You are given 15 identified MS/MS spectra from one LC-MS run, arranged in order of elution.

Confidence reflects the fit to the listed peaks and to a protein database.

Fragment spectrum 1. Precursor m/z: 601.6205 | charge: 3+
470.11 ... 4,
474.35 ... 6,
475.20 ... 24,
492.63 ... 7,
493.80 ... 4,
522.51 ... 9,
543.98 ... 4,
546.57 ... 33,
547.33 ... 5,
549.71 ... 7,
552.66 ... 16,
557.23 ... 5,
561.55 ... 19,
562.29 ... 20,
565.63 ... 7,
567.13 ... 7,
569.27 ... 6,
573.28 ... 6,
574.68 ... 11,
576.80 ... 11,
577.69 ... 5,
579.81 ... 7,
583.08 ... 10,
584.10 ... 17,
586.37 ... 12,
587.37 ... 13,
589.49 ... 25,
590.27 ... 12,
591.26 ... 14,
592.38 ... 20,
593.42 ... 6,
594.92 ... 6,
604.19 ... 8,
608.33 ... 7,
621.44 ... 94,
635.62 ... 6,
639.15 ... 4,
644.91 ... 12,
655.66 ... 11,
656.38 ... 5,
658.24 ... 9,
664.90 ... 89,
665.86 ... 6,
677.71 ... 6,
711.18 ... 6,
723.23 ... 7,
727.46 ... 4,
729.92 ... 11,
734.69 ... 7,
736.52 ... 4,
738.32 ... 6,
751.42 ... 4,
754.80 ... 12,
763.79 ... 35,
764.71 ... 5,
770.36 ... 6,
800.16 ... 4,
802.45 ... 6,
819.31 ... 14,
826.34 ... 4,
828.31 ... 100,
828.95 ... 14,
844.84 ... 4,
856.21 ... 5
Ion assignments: 475.20 is y4+, 562.29 is y5+, 819.31 is y7+, 656.38 is b7+, 727.46 is b8+, 621.44 is b12++, 664.90 is b13++, 763.79 is b15++, 828.31 is b16++
Peptide: AKQAADAAEKQESPTEE
Estimated probability: 0.99

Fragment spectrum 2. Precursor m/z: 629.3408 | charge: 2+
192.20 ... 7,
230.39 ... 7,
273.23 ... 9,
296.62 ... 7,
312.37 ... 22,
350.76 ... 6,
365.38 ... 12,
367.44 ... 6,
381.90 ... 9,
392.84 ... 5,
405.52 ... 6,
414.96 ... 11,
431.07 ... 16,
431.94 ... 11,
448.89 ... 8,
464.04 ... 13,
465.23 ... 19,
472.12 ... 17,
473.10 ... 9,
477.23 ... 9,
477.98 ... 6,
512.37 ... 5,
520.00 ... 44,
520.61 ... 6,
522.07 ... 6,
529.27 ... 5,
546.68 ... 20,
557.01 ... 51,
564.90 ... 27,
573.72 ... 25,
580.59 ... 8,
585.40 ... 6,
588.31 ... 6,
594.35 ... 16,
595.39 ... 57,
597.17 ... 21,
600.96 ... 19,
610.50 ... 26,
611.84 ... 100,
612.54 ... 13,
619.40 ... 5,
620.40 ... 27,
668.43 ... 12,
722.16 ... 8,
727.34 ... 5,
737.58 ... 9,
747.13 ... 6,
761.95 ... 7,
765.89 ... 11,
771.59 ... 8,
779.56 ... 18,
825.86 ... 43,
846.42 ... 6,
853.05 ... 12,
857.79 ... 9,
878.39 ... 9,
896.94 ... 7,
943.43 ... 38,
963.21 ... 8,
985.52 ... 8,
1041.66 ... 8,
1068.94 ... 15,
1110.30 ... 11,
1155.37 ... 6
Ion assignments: 846.42 is y8+, 943.43 is y9+, 472.12 is y9++, 529.27 is y10++, 611.84 is b6+, 853.05 is b9+, 557.01 is y5-H2O+, 727.34 is y7-H2O+, 620.40 is parent-H2O++
Peptide: ISNPTVAAVEEK
Estimated probability: 0.90

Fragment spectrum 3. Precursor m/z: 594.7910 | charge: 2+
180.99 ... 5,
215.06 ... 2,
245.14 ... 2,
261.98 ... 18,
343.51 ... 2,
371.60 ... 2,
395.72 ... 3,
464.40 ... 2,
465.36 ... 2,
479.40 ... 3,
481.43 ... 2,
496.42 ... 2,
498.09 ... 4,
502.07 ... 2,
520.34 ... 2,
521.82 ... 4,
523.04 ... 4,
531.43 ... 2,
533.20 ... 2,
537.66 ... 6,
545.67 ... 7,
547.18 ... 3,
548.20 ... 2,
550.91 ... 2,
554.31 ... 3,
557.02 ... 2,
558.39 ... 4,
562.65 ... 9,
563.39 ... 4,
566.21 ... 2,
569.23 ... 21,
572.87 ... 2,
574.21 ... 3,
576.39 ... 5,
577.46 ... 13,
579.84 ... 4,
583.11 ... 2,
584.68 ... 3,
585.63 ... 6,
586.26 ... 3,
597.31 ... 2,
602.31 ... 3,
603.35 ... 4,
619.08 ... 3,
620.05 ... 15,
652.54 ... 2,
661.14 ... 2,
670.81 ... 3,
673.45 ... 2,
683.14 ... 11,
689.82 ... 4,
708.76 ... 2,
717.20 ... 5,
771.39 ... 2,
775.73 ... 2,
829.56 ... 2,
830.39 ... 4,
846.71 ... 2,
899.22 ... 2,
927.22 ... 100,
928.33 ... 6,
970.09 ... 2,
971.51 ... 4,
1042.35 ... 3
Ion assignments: 569.23 is y5+, 683.14 is y6+, 830.39 is y7+, 927.22 is y8+, 537.66 is y9++, 261.98 is b2+, 620.05 is b5+, 717.20 is b6+, 1042.35 is b9+, 928.33 is y8+ M+1
Peptide: NM(ox)PFNPPVEK
Estimated probability: 0.99

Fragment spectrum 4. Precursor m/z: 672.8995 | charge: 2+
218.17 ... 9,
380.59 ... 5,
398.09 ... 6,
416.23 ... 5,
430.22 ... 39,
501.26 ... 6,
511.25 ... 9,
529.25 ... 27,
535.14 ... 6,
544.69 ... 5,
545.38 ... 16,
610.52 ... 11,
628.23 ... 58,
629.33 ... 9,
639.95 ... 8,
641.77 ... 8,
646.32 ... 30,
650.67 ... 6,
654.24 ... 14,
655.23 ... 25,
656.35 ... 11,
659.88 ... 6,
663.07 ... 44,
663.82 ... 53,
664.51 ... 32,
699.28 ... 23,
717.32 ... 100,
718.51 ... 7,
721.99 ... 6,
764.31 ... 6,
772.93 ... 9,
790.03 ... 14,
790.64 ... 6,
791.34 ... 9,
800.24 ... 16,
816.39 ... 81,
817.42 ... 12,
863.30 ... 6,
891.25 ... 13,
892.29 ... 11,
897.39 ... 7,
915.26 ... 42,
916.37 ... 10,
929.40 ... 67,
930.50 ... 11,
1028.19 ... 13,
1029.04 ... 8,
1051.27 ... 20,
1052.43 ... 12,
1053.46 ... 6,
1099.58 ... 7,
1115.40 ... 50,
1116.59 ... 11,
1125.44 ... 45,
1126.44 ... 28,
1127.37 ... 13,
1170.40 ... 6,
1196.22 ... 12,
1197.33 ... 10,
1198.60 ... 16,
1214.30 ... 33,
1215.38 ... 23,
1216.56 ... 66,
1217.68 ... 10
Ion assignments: 430.22 is y4+, 545.38 is y5+, 646.32 is y6+, 717.32 is y7+, 816.39 is y8+, 929.40 is y9+, 1115.40 is y11+, 1216.56 is y12+, 416.23 is b4+, 529.25 is b5+, 628.23 is b6+, 699.28 is b7+, 800.24 is b8+, 915.26 is b9+, 1099.58 is b11+, 1170.40 is b12+, 1198.60 is y12-H2O+, 398.09 is b4-H2O+, 511.25 is b5-H2O+, 897.39 is b9-H2O+, 501.26 is a5+, 663.82 is parent-H2O++, 629.33 is b6+ M+1, 718.51 is y7+ M+1, 817.42 is y8+ M+1, 916.37 is b9+ M+1, 930.50 is y9+ M+1, 1116.59 is y11+ M+1, 1217.68 is y12+ M+1
Peptide: KTSVLVATDIAAR
Estimated probability: 0.99

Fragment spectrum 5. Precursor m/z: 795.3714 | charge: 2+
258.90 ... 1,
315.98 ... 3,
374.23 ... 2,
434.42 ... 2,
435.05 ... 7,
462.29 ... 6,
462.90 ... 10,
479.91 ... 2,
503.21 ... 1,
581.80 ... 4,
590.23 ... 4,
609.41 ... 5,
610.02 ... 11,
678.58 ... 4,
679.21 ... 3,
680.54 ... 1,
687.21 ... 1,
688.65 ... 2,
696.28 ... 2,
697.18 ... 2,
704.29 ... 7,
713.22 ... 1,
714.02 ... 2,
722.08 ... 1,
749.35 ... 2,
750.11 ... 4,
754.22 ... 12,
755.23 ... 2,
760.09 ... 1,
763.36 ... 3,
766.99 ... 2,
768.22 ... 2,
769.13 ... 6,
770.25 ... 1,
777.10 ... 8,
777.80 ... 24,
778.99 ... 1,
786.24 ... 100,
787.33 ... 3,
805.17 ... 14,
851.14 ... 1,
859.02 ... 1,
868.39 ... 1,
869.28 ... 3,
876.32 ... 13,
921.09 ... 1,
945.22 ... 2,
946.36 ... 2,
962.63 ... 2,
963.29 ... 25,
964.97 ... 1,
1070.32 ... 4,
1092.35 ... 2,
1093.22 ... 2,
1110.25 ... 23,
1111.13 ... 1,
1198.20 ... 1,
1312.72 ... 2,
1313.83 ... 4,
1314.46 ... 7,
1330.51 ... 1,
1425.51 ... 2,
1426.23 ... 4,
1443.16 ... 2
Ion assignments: 590.23 is y5+, 704.29 is y6+, 805.17 is y7+, 876.32 is y8+, 963.29 is y9+, 1110.25 is y10+, 1314.46 is y12+, 945.22 is y9-H2O+, 946.36 is y9-NH3+, 1093.22 is y10-NH3+, 315.98 is b3-NH3+, 462.90 is b4-NH3+, 610.02 is b5-NH3+, 696.28 is b6-H2O+, 768.22 is b7-NH3+, 869.28 is b8-NH3+, 1070.32 is b10-NH3+, 786.24 is parent-H2O++, 1111.13 is y10+ M+1
Peptide: QM(ox)GFFSATNSENLK
Estimated probability: 0.99

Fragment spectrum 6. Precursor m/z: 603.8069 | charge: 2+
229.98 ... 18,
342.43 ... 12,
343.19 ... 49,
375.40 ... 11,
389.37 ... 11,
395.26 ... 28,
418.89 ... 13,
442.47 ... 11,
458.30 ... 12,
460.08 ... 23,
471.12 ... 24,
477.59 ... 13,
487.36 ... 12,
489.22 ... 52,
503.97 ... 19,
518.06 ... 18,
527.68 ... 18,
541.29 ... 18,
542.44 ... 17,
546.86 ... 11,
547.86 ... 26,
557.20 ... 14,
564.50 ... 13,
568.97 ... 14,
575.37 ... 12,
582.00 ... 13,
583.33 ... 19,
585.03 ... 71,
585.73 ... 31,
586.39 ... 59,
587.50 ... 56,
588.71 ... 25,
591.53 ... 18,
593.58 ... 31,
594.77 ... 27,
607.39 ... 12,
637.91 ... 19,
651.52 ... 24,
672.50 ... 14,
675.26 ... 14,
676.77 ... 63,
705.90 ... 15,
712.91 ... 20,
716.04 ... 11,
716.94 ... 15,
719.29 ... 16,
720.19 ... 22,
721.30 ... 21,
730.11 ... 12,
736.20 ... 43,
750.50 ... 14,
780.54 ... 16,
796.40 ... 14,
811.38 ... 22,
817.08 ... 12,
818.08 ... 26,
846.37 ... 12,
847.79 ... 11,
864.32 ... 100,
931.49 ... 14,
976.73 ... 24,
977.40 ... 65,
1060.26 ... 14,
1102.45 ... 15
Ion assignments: 460.08 is y4+, 607.39 is y5+, 736.20 is y6+, 864.32 is y7+, 977.40 is y8+, 489.22 is y8++, 546.86 is y9++, 229.98 is b2+, 343.19 is b3+, 471.12 is b4+, 818.08 is b7+, 931.49 is b8+, 1060.26 is b9+, 846.37 is y7-H2O+, 730.11 is b6-NH3+, 719.29 is y6-NH3+ or a6+
Peptide: NDIQEFALEK
Estimated probability: 0.99

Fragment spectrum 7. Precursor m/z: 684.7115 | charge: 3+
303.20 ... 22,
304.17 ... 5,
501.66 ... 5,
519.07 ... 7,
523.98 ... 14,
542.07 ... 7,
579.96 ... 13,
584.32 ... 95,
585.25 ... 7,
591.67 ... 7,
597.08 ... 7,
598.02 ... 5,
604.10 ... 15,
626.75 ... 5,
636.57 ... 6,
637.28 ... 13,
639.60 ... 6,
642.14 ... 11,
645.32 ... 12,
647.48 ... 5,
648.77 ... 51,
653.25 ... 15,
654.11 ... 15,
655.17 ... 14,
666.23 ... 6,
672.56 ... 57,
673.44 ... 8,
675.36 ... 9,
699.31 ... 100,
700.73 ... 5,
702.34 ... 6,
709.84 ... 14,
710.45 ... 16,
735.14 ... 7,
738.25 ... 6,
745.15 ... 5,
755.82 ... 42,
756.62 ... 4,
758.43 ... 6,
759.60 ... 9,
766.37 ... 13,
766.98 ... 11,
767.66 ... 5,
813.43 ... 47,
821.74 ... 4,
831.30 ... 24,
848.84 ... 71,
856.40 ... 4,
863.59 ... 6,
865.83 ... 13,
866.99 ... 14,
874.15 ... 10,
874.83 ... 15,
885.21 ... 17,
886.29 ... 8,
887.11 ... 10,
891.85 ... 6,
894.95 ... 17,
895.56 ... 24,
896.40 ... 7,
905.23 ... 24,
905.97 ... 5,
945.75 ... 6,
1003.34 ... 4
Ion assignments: 648.77 is y13++, 699.31 is y14++, 755.82 is y15++, 813.43 is y16++, 848.84 is y17++, 905.23 is y18++, 604.10 is y18+++, 542.07 is b5+, 637.28 is b6-H2O+, 738.25 is b7-H2O+, 584.32 is y12++ or b11++, 885.21 is b8+ or y9+
Peptide: ELIADLTEPGQQAVVAKGGR
Estimated probability: 0.90

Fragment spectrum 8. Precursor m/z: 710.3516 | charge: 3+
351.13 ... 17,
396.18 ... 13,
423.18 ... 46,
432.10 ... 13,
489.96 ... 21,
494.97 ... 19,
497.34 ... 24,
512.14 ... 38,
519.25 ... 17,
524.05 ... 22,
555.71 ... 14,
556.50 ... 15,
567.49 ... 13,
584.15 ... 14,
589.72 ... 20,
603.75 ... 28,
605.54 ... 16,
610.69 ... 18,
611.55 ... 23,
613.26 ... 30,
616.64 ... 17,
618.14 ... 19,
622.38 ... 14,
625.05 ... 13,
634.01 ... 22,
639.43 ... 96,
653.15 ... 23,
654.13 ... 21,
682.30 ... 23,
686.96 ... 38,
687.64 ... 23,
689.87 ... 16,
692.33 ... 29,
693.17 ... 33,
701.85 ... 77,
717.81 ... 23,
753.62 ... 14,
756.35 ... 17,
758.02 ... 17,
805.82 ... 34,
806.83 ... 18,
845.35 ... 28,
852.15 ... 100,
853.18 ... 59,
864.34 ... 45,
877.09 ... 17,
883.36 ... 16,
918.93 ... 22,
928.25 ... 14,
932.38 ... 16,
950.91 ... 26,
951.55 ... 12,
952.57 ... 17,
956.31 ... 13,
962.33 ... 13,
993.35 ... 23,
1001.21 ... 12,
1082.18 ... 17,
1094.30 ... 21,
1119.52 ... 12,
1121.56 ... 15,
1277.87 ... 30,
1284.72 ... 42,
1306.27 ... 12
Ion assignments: 519.25 is y5+, 852.15 is y8+, 951.55 is y9+, 1284.72 is y12+, 864.34 is y16++, 845.35 is b8+, 423.18 is b8++, 589.72 is b11++, 639.43 is b12++, 805.82 is b15++, 853.18 is y8+ M+1
Peptide: SADKAKEDGFEVFSVAEATK
Estimated probability: 0.90

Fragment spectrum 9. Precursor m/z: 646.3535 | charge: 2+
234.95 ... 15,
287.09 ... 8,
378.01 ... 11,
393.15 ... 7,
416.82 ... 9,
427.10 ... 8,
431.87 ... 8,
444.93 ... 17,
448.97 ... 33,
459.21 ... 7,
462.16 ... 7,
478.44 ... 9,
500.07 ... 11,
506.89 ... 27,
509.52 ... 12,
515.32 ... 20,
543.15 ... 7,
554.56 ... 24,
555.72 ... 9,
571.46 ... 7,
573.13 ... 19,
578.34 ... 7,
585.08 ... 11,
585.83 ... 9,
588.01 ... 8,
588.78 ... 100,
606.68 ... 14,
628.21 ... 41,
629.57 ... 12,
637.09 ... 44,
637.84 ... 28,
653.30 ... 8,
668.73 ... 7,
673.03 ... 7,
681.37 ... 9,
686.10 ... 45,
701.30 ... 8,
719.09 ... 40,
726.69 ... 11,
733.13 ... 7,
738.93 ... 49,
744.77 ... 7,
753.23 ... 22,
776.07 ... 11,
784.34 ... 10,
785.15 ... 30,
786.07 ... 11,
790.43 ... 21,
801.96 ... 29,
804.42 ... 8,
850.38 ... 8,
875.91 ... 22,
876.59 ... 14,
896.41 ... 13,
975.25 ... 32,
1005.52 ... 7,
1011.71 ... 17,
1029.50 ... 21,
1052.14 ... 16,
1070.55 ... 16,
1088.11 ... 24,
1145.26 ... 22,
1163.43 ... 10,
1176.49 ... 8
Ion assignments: 444.93 is y4+, 573.13 is y5+, 287.09 is y5++, 686.10 is y6+, 785.15 is y7+, 393.15 is y7++, 1029.50 is y9+, 515.32 is y9++, 1176.49 is y10+, 588.78 is y10++, 378.01 is b3+, 506.89 is b4+, 719.09 is b6+, 975.25 is b8+, 1088.11 is b9+, 1145.26 is b10+, 427.10 is y4-H2O+, 588.01 is b5-H2O+, 234.95 is a2+, 637.09 is parent-H2O++, 786.07 is y7+ M+1
Peptide: DFDEVLKQLGK
Estimated probability: 0.99

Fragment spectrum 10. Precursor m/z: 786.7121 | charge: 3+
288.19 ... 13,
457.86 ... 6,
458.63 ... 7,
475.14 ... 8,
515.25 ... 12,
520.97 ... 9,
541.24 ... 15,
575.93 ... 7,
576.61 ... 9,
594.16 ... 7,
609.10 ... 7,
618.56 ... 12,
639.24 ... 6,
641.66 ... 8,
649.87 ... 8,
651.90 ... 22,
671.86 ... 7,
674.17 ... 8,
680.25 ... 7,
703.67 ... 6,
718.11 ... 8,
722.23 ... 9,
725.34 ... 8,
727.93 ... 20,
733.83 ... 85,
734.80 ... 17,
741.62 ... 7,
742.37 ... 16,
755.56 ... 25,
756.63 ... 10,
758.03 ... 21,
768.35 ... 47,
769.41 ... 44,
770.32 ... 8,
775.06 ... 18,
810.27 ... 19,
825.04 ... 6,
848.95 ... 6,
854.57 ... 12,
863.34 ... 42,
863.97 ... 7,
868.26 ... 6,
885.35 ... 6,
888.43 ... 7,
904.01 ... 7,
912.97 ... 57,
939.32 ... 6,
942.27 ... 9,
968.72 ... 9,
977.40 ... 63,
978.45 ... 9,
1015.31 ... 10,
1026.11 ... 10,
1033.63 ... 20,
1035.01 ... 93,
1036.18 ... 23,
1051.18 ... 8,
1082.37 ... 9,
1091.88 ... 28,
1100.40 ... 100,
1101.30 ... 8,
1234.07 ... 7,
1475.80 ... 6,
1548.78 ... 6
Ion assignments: 594.16 is y4+, 810.27 is y6+, 939.32 is y7+, 520.97 is y8++, 755.56 is y12++, 863.34 is y14++, 912.97 is y15++, 609.10 is y15+++, 977.40 is y16++, 1035.01 is y17++, 1100.40 is y18++, 758.03 is y19+++, 1548.78 is b14+, 775.06 is b14++, 854.57 is y14-H2O++, 904.01 is y15-H2O++, 968.72 is y16-H2O++, 1026.11 is y17-H2O++
Peptide: SAMDEVESLVKETETDKYQR
Estimated probability: 0.99

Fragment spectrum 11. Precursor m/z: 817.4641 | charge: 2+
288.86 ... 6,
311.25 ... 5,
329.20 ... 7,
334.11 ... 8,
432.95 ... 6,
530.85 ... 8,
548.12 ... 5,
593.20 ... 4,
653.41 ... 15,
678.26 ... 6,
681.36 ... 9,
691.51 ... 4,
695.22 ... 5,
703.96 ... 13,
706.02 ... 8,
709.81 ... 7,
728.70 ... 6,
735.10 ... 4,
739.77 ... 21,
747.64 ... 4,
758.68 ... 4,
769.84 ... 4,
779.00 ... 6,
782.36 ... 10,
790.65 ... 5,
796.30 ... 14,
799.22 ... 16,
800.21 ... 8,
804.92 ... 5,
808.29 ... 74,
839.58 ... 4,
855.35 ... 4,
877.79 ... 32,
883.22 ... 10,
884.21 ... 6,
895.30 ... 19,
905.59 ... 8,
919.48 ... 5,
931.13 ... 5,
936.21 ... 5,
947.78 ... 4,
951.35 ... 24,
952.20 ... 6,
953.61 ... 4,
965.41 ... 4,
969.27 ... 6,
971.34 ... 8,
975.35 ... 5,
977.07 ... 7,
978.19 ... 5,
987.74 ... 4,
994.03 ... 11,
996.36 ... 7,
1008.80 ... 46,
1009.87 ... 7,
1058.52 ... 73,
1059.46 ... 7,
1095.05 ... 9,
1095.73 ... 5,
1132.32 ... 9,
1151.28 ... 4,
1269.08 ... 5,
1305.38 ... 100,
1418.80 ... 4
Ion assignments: 681.36 is y7+, 782.36 is y8+, 895.30 is y9+, 1095.73 is y11+, 1305.38 is y13+, 653.41 is y13++, 1418.80 is y14+, 329.20 is b3+, 953.61 is b9+, 311.25 is b3-H2O+, 808.29 is parent-H2O++
Peptide: QSIPITVLTGYLGSGK
Estimated probability: 0.90

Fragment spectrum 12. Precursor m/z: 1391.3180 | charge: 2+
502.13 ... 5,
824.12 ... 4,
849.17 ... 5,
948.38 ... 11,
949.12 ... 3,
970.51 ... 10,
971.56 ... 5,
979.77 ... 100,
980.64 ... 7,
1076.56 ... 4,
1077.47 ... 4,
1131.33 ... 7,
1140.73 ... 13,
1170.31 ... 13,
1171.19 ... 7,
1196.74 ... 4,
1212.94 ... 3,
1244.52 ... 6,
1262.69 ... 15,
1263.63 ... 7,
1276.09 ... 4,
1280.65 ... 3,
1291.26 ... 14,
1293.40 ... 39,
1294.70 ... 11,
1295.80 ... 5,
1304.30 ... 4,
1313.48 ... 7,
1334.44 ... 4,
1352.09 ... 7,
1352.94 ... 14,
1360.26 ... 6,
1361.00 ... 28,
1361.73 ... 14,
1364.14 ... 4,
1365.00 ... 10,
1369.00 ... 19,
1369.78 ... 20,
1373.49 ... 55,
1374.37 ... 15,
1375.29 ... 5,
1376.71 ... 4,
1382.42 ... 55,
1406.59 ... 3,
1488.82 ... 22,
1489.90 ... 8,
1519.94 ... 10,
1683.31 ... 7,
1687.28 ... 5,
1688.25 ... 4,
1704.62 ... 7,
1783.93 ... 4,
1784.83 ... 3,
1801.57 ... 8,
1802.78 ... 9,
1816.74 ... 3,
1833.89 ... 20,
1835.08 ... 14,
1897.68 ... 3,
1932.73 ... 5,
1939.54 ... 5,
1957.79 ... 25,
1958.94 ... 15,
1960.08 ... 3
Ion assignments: 502.13 is y4+, 849.17 is y7+, 948.38 is y8+, 1262.69 is y11+, 1488.82 is y13+, 1957.79 is y17+, 979.77 is y17++, 1291.26 is y23++, 1293.40 is b12+, 1406.59 is b13+, 1519.94 is b14+, 1833.89 is b17+, 1140.73 is b21++, 1244.52 is y11-H2O+, 1783.93 is y16-H2O+, 970.51 is y17-H2O++, 1076.56 is b10-NH3+, 1382.42 is parent-H2O++, 1263.63 is y11+ M+1, 1489.90 is y13+ M+1, 1835.08 is b17+ M+1, 1958.94 is y17+ M+1
Peptide: LSLKPVADRLAELLGKEVTFVPETR
Estimated probability: 0.90

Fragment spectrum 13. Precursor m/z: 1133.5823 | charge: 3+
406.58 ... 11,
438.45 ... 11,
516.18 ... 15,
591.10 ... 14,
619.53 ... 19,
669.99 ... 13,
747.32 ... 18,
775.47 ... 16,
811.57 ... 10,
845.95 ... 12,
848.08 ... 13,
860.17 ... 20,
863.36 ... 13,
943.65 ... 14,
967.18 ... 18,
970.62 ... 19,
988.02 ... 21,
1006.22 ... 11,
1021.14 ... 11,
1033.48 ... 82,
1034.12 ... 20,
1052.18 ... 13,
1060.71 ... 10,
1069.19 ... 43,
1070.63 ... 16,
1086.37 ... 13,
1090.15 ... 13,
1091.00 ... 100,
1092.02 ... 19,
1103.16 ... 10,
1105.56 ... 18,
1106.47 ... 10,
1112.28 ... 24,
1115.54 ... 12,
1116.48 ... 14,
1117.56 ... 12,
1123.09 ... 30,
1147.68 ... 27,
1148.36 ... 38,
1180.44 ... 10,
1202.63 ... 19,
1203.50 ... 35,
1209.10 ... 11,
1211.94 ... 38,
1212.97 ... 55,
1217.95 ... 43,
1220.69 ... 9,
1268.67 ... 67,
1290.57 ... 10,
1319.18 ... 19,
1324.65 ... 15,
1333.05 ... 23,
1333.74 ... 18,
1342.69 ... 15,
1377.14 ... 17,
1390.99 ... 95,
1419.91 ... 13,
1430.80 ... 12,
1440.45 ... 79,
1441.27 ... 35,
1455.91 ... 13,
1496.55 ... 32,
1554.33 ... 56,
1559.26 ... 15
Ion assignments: 669.99 is y11++, 1033.48 is y18++, 1091.00 is y19++, 1147.68 is y20++, 1211.94 is y21++, 1268.67 is y22++, 1333.05 is y23++, 1390.99 is y24++, 1440.45 is y25++, 1496.55 is y26++, 1554.33 is y27++, 863.36 is b7+, 1430.80 is b12+, 1455.91 is b25++, 1105.56 is b9+ or y9-H2O+
Peptide: YQDIVDELEIDPSVM(ox)AIISKNYDELIQTK
Estimated probability: 0.99

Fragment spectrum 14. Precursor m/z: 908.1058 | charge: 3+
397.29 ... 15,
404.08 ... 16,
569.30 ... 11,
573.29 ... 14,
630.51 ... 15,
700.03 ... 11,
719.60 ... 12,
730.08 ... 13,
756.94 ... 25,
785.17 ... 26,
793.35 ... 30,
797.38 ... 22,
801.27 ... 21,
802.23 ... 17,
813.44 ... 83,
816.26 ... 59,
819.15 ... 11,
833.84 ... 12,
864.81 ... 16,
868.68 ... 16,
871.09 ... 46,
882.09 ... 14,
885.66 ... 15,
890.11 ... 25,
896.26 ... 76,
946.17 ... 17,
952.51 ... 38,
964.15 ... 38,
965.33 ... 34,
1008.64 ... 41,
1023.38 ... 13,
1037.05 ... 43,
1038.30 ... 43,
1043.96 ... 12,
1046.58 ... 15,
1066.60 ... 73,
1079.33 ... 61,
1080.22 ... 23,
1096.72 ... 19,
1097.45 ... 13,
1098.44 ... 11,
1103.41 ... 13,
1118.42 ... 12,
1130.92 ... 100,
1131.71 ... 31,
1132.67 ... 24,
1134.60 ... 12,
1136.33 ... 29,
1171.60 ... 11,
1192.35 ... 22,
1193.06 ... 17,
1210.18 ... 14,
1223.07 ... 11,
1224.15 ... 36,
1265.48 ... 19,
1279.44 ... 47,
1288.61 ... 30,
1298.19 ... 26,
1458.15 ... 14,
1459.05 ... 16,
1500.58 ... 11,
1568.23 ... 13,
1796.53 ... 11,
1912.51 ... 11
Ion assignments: 404.08 is y3+, 630.51 is y5+, 793.35 is y6+, 397.29 is y6++, 1265.48 is y10+, 756.94 is y12++, 813.44 is y13++, 871.09 is y14++, 952.51 is y15++, 1066.60 is y17++, 1130.92 is y18++, 797.38 is y19+++, 816.26 is y20+++, 1097.45 is b9+, 1103.41 is b18++, 1288.61 is b21++, 573.29 is b5-H2O+, 801.27 is b7-H2O+, 1098.44 is b9+ M+1
Peptide: EFGKEDLYDLSC(cam)EVEDYLLKEK
Estimated probability: 0.99

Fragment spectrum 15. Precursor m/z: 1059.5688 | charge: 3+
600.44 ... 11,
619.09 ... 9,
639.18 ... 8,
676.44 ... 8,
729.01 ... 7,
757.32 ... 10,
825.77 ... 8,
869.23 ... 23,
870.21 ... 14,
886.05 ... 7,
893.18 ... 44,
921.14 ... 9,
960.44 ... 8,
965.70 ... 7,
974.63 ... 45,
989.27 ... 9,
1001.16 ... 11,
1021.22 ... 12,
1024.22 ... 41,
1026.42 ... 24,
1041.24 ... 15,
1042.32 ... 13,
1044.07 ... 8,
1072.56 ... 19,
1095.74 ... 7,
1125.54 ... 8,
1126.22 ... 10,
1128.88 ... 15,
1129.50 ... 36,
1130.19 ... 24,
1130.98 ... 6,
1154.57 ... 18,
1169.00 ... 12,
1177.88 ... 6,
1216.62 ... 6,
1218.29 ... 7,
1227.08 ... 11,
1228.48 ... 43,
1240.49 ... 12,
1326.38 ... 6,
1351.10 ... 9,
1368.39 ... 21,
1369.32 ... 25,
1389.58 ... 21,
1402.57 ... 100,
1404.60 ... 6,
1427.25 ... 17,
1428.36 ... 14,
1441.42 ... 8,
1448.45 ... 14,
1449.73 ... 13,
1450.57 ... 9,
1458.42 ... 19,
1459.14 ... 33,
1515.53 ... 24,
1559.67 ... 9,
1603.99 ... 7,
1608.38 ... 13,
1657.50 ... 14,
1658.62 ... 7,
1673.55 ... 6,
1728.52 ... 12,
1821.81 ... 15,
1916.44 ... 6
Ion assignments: 600.44 is y5+, 729.01 is y6+, 1072.56 is y9+, 1129.50 is y10+, 1228.48 is y11+, 1448.45 is y13+, 1026.42 is y19++, 1154.57 is y22++, 1368.39 is y26++, 869.23 is b8+, 1126.22 is b11+, 1657.50 is b16+, 1728.52 is b17+, 893.18 is b18++, 974.63 is b19++, 1024.22 is b20++, 1402.57 is b27++, 1459.14 is b28++, 1515.53 is b29++, 965.70 is b19-H2O++, 1044.07 is b21-H2O++, 870.21 is b8+ M+1, 1658.62 is b16+ M+1
Peptide: ILDVPFAIADATSLTEAGYVGEDVENILLK
Estimated probability: 0.90

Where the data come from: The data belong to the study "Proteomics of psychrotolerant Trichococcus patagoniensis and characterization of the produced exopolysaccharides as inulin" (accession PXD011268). The sample originates from Trichococcus patagoniensis. Peptides were generated by digestion with trypsin. Acquisition details: instrument LTQ Orbitrap, fragmentation CID. The fragment scans are low resolution (about ±0.5 m/z).